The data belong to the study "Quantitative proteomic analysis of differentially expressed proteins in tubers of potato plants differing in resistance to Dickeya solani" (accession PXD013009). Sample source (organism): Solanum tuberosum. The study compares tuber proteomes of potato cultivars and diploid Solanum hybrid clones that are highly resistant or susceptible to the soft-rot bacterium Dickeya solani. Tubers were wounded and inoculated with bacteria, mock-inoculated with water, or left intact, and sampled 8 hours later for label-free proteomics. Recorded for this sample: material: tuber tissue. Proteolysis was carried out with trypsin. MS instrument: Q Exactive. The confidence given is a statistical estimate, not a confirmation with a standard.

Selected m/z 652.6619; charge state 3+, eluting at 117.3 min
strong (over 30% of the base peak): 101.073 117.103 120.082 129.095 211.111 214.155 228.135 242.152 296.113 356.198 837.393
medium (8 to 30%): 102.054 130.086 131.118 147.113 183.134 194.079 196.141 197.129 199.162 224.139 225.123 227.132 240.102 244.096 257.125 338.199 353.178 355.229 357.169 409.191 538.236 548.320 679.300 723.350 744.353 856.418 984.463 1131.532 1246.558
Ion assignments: {"102.054": "imm(E)", "120.082": "imm(F)", "130.086": "y1-NH3", "147.113": "y1", "211.111": "b2-NH3", "214.155": "QL-CO internal", "228.135": "b2", "242.152": "QL internal", "257.125": "QQ internal", "296.113": "y2", "353.178": "y6-H2O²⁺", "409.191": "y3", "538.236": "y4", "679.300": "y11-NH3²⁺", "723.350": "y6", "744.353": "y12²⁺", "837.393": "y7", "856.418": "y14-NH3²⁺", "984.463": "y8", "1131.532": "y9", "1246.558": "y10"}
Putative IDs: {"VQQLLQDFFNGKELC[+45.9877]K": 0.99}
Modifications: methylthio (MMTS) blocking on C15; Monoisotopic mass: 1954.9645 Da; Precursor mass error: -0.3 ppm; Matched intensity: 58%; Backbone bonds with an ion: 11 of 15; Residues whose order the peaks leave open: V1-Q2, Q3-L4, L5-Q6, G11-K12